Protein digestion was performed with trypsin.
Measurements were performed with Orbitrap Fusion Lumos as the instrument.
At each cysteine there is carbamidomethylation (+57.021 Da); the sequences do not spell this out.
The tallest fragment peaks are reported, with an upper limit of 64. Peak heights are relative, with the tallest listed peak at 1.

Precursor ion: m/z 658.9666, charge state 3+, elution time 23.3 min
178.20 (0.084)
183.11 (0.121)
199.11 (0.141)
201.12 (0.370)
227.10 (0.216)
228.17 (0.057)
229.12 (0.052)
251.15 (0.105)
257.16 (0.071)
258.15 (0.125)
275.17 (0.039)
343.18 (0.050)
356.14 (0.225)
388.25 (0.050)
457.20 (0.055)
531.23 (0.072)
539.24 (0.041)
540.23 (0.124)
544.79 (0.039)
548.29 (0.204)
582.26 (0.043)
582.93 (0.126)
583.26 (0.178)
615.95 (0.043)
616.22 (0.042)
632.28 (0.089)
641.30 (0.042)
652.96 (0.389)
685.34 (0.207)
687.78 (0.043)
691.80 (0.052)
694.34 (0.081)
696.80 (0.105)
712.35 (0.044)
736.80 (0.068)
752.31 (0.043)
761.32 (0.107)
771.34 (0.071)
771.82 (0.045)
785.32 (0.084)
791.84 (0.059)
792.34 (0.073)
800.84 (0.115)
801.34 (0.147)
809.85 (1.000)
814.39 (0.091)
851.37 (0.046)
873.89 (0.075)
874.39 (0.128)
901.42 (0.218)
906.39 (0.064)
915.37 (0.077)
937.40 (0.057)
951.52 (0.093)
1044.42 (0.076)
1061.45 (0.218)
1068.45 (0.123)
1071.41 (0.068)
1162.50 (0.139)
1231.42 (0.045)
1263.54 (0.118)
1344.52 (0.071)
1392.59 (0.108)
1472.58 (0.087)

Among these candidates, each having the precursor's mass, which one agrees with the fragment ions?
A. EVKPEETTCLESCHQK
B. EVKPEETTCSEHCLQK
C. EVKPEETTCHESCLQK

Answer: B
Count the b and y ions that match: 14 for A, 19 for B and 16 for C.

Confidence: very strong
Ions assigned: 199.11 [internal PE-CO] | 201.12 [a2+] | 227.10 [internal PE] | 228.17 [internal VK] | 229.12 [b2+] | 257.16 [y2-H2O+] | 258.15 [y2-NH3+] | 275.17 [y2+] | 343.18 [y5++] | 356.14 [internal PEE] | 388.25 [y3+] | 531.23 [y8++] | 539.24 [internal HCLQ] | 540.23 [y13+++] | 548.29 [y4+] | 582.93 [y14+++] | 583.26 [y14+++ isotope] | 615.95 [y15+++] | 632.28 [y10++] | 652.96 [precursor-H2O+++] | 685.34 [y5+] | 687.78 [y11-H2O++] | 694.34 [b6-H2O+] | 696.80 [y11++] | 712.35 [b6+] | 752.31 [y12-H2O++] | 761.32 [y12++] | 785.32 [b13-H2O++] | 800.84 [y13-H2O++] | 801.34 [y13-NH3++] | 809.85 [y13++] | 814.39 [y6+] | 873.89 [y14++] | 874.39 [y14++ isotope] | 901.42 [y7+] | 906.39 [b15-NH3++] | 1044.42 [y8-NH3+] | 1061.45 [y8+] | 1162.50 [y9+] | 1263.54 [y10+] | 1392.59 [y11+]